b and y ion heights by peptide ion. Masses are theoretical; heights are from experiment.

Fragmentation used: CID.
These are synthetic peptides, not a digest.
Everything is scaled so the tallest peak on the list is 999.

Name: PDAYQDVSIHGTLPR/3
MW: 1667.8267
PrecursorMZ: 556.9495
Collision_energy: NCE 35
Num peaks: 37
175.12 53 y_1+
193.13 5 y_3++
213.09 174 b_2+
272.17 63 y_5++
272.17 63 y_2+
284.12 137 b_3+
340.70 333 y_6++
385.26 63 y_3+
397.24 56 y_7++
440.75 188 y_8++
447.19 92 b_4+
486.30 203 y_4+
490.29 834 y_9++
543.32 599 y_5+
547.80 502 y_10++
575.25 66 b_5+
592.27 87 b_11++
611.83 383 y_11++
642.80 38 b_12++
680.38 269 y_6+
690.27 329 b_6+
693.36 507 y_12++
699.34 42 b_13++
728.88 999 y_13++
747.86 405 b_14++
786.39 643 y_14++
789.34 87 b_7+
793.47 75 y_7+
876.37 45 b_8+
880.50 97 y_8+
979.57 34 y_9+
989.46 21 b_9+
1094.60 15 y_10+
1126.52 4 b_10+
1183.54 2 b_11+
1222.65 2 y_11+
1284.59 3 b_12+

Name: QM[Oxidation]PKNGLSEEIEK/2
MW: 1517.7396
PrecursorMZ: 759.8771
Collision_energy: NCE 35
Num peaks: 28
276.10 231 b_2+
276.16 231 y_2+
373.15 180 b_3+
389.24 151 y_3+
393.20 21 b_7++
501.24 37 b_9++
501.25 37 b_4+
518.28 200 y_4+
565.76 44 b_10++
573.80 41 y_10++
622.30 781 b_11++
622.33 781 y_11++
647.32 108 y_5+
672.31 57 b_6+
686.82 264 b_12++
734.36 275 y_6+
785.40 28 b_7+
847.44 49 y_7+
872.43 9 b_8+
904.46 266 y_8+
1001.47 71 b_9+
1018.51 361 y_9+
1130.51 42 b_10+
1146.60 42 y_10+
1243.60 999 b_11+
1243.65 999 y_11+
1372.64 61 b_12+
1390.69 5 y_12+

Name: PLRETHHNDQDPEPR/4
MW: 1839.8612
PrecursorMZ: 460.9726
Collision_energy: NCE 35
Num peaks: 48
136.59 1 y_2++
175.12 7 y_1+
184.13 1 b_3++
201.11 1 y_3++
211.14 1 b_2+
245.47 1 b_6+++
248.65 1 b_4++
249.64 166 y_4++
272.17 142 y_2+
299.17 1 b_5++
307.15 22 y_5++
329.17 3 b_8+++
367.25 1 b_3+
367.51 39 b_9+++
367.70 39 b_6++
369.83 1 y_9+++
371.18 7 y_6++
401.21 51 y_3+
410.20 1 b_10+++
415.52 1 y_10+++
428.69 3 y_7++
436.23 15 b_7++
448.54 999 b_11+++
449.20 999 y_11+++
480.89 19 b_12+++
485.71 2 y_8++
493.25 11 b_8++
496.29 9 b_4+
498.27 286 y_4+
523.91 84 b_13+++
544.25 1 y_13+++
550.77 56 b_9++
554.24 1 y_9++
556.26 1 b_14+++
597.34 2 b_5+
613.29 25 y_5+
614.79 33 b_10++
672.31 332 b_11++
673.30 54 y_11++
720.83 10 b_12++
734.39 2 b_6+
737.82 1 y_12++
741.35 3 y_6+
785.36 3 b_13++
856.38 1 y_7+
871.45 1 b_7+
872.41 1 y_14++
970.42 1 y_8+

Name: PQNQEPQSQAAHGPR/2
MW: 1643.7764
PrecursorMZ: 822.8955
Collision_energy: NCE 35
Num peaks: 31
272.17 14 y_2+
329.19 96 y_3+
340.16 39 b_3+
412.21 1 y_8++
466.25 118 y_4+
468.22 37 b_4+
476.24 1 y_9++
524.77 33 y_10++
537.29 76 y_5+
589.29 4 y_11++
597.26 179 b_5+
608.33 83 y_6+
653.32 7 y_12++
658.80 11 b_12++
694.32 13 b_6+
710.34 207 y_13++
735.84 3 b_14++
736.38 57 y_7+
774.37 31 y_14++
909.41 11 b_8+
951.48 20 y_9+
1037.46 24 b_9+
1048.53 999 y_10+
1108.50 21 b_10+
1177.57 140 y_11+
1179.54 59 b_11+
1305.63 49 y_12+
1316.60 160 b_12+
1373.62 29 b_13+
1419.67 69 y_13+
1470.67 4 b_14+

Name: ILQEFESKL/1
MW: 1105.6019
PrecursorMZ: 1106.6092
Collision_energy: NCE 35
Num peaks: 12
347.23 49 y_3+
355.23 65 b_3+
476.27 101 y_4+
484.28 244 b_4+
623.34 441 y_5+
631.34 377 b_5+
752.38 302 y_6+
760.39 729 b_6+
847.42 576 b_7+
880.44 202 y_7+
975.51 999 b_8+
993.53 407 y_8+

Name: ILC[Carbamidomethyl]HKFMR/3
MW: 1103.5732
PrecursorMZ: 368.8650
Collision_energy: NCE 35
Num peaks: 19
175.12 32 y_1+
227.12 65 y_3++
227.18 65 b_2+
291.17 42 y_4++
306.16 17 y_2+
326.68 20 b_5++
359.69 94 y_5++
387.21 7 b_3+
400.22 12 b_6++
439.71 956 y_6++
453.23 53 y_3+
465.74 12 b_7++
496.25 999 y_7++
524.26 28 b_4+
581.32 20 y_4+
652.36 2 b_5+
718.38 14 y_5+
799.43 1 b_6+
878.41 1 y_6+

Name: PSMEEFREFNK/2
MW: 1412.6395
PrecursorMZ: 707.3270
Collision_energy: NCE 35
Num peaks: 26
261.16 294 y_2+
316.13 62 b_3+
347.19 21 y_5++
408.22 223 y_3+
439.20 74 b_7++
445.18 615 b_4+
485.24 68 y_7++
503.72 235 b_8++
537.27 212 y_4+
549.76 105 y_8++
574.22 400 b_5+
577.25 109 b_9++
615.28 959 y_9++
634.27 639 b_10++
658.80 939 y_10++
693.37 475 y_5+
721.29 146 b_6+
840.44 768 y_6+
877.39 358 b_7+
969.48 999 y_7+
1006.43 591 b_8+
1098.52 844 y_8+
1153.50 646 b_9+
1229.56 252 y_9+
1267.54 403 b_10+
1316.59 171 y_10+

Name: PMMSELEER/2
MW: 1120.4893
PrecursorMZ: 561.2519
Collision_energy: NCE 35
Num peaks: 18
175.12 22 y_1+
229.10 260 b_2+
304.16 140 y_2+
338.17 2 y_5++
360.14 90 b_3+
433.20 98 y_3+
447.17 44 b_4+
447.21 44 y_7++
512.73 32 y_8++
546.29 160 y_4+
576.22 43 b_5+
675.33 112 y_5+
689.30 48 b_6+
762.36 463 y_6+
818.34 92 b_7+
893.40 999 y_7+
947.38 29 b_8+
1024.44 162 y_8+

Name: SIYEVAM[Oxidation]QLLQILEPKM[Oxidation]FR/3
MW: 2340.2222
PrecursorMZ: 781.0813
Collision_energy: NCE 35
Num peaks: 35
299.16 24 y_4++
322.19 31 y_2+
364.19 29 b_3+
412.21 215 y_6++
469.22 122 y_3+
493.23 83 b_4+
525.29 35 y_8++
589.32 102 y_9++
592.30 99 b_5+
597.32 31 y_4+
645.87 122 y_10++
663.33 60 b_6+
694.37 93 y_5+
702.41 78 y_11++
766.44 163 y_12++
810.37 32 b_7+
823.41 34 y_6+
839.95 223 y_13++
875.47 999 y_14++
925.01 525 y_15++
936.50 13 y_7+
938.43 26 b_8+
989.53 335 y_16++
1010.53 26 b_17++
1049.58 59 y_8+
1051.51 70 b_9+
1071.06 521 y_17++
1127.60 5 y_18++
1164.60 56 b_10+
1177.64 11 y_9+
1292.66 11 b_11+
1403.81 7 y_11+
1405.74 15 b_12+
1518.82 66 b_13+
1647.87 9 b_14+

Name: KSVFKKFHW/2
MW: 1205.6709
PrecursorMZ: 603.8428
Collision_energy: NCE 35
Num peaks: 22
205.10 98 y_1+
216.13 16 b_2+
309.16 3 y_4++
315.20 20 b_3+
342.16 90 y_2+
373.21 7 y_5++
433.27 8 b_7++
446.75 69 y_6++
462.27 40 b_4+
489.22 71 y_3+
496.28 66 y_7++
501.80 999 b_8++
539.80 528 y_8++
590.37 97 b_5+
617.32 97 y_4+
718.46 65 b_6+
745.41 87 y_5+
865.53 69 b_7+
892.48 143 y_6+
991.55 67 y_7+
1002.59 203 b_8+
1078.58 131 y_8+

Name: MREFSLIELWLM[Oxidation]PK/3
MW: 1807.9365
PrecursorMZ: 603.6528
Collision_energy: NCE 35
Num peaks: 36
209.10 7 b_3++
244.17 221 y_2+
282.63 7 b_4++
288.15 19 b_2+
326.15 12 b_5++
345.69 71 y_5++
391.20 840 y_3+
402.23 136 y_6++
417.19 28 b_3+
439.23 110 b_7++
466.75 77 y_7++
504.29 999 y_4+
523.29 81 y_8++
560.30 659 b_9++
564.26 46 b_4+
579.83 22 y_9++
623.35 8 y_10++
651.29 13 b_5+
653.34 578 b_10++
690.36 740 y_5+
696.88 47 y_11++
709.88 781 b_11++
761.40 21 y_12++
764.38 134 b_6+
783.40 456 b_12++
803.45 219 y_6+
831.92 15 b_13++
839.46 11 y_13++
877.46 119 b_7+
932.49 117 y_7+
1006.50 179 b_8+
1045.58 14 y_8+
1119.59 58 b_9+
1158.66 11 y_9+
1305.67 17 b_10+
1418.75 1 b_11+